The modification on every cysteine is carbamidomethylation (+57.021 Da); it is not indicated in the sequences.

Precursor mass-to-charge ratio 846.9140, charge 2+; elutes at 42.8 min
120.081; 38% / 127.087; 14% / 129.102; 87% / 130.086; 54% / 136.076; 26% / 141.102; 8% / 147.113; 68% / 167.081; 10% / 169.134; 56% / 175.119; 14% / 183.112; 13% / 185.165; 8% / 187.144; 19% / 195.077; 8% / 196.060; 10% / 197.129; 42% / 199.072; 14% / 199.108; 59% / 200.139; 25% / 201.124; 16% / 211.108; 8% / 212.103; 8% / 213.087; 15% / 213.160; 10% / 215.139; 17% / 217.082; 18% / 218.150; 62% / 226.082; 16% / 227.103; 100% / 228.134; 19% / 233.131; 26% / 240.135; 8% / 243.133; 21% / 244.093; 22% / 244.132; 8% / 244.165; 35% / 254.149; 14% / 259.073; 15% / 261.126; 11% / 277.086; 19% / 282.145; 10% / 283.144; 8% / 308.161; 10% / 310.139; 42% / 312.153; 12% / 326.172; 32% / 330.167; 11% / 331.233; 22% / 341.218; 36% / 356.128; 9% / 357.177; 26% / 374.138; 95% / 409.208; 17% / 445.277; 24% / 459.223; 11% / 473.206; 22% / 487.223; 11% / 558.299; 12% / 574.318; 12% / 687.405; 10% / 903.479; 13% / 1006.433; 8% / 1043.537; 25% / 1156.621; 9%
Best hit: VPEM[Oxidation]IGM[Oxidation]SELENLAK (prob. 99%)
Mods: oxidation on M4 and oxidation on M7
Formula: C71H121N17O26S2
Calculated mass: 1691.8110 Da
Precursor error: +1.4 ppm
Precursor neutral mass: 1691.813 Da
Peak labels:
120.081; 38% "?" / 127.087; 14% "?" / 129.102; 87% "y(1)-H2O" / 130.086; 54% "y(1)-NH3" / 136.076; 26% "?" / 141.102; 8% "?" / 147.113; 68% "y(1)" / 167.081; 10% "?" / 169.134; 56% "a(2)" / 175.119; 14% "?" / 183.112; 13% "?" / 185.165; 8% "?" / 187.144; 19% "?" / 195.077; 8% "?" / 196.060; 10% "?" / 197.129; 42% "b(2)" / 199.072; 14% "?" / 199.108; 59% "?" / 200.139; 25% "y(2)-H2O" / 201.124; 16% "y(2)-NH3" / 211.108; 8% "?" / 212.103; 8% "?" / 213.087; 15% "?" / 213.160; 10% "?" / 215.139; 17% "?" / 217.082; 18% "?" / 218.150; 62% "y(2)" / 226.082; 16% "?" / 227.103; 100% "?" / 228.134; 19% "?" / 233.131; 26% "?" / 240.135; 8% "?" / 243.133; 21% "?" / 244.093; 22% "?" / 244.132; 8% "?" / 244.165; 35% "?" / 254.149; 14% "?" / 259.073; 15% "?" / 261.126; 11% "?" / 277.086; 19% "?" / 282.145; 10% "?" / 283.144; 8% "?" / 308.161; 10% "b(3)-H2O" / 310.139; 42% "?" / 312.153; 12% "internal SEL-H2O" / 326.172; 32% "b(3)" / 330.167; 11% "internal SEL" / 331.233; 22% "y(3)" / 341.218; 36% "?" / 356.128; 9% "internal PEM[Oxidation]-H2O" / 357.177; 26% "internal LEN" / 374.138; 95% "internal PEM[Oxidation]" / 409.208; 17% "b(4)-CH4SO" / 445.277; 24% "y(4)" / 459.223; 11% "?" / 473.206; 22% "b(4)" / 487.223; 11% "internal PEM[Oxidation]I" / 558.299; 12% "?" / 574.318; 12% "y(5)" / 687.405; 10% "y(6)" / 903.479; 13% "y(8)" / 1006.433; 8% "?" / 1043.537; 25% "y(10)-CH4SO" / 1156.621; 9% "y(11)-CH4SO"

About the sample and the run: Enzyme: trypsin. The experiment used HCD for fragmentation.